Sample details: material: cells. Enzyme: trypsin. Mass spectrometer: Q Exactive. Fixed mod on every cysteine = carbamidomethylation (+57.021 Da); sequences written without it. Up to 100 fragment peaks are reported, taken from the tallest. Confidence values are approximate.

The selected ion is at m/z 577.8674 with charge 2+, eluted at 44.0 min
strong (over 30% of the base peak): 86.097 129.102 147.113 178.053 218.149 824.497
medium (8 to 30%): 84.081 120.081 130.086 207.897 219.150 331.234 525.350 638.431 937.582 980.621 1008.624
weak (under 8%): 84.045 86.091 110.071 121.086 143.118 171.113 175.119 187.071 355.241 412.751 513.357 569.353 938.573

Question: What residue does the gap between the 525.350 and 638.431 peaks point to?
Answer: The residue mass of leucine or isoleucine (L/I) is 113.084, which matches the gap of 113.081.

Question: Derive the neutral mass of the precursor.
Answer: 1153.720 Da, found by subtracting 1.00728 from the m/z and multiplying the difference by 2.

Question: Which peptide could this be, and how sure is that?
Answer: RVVGLLADLAK
Match confidence: near certain, 99%

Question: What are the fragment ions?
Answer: 84.081 Imm-K-NH3 | 86.097 Imm-L/I | 129.102 y1-H2O+ | 130.086 y1-NH3+ | 143.118 int(GL-CO) | 147.113 y1+ | 171.113 int(GL) | 187.071 int(AD) | 218.149 y2+ | 331.234 y3+ | 355.241 b3+ | 412.751 b8++ | 525.350 b5+ | 569.353 precursor-NH3++ | 638.431 b6+ | 824.497 b8+ | 937.582 b9+ | 980.621 y10-H2O+ | 1008.624 b10+

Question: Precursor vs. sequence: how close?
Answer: Compared with the calculated m/z (577.8664), the error amounts to +1.7 ppm.

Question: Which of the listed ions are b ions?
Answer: b3, b5, b6, b8, b9 and b10.

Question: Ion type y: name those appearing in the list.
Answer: y1, y2 and y3.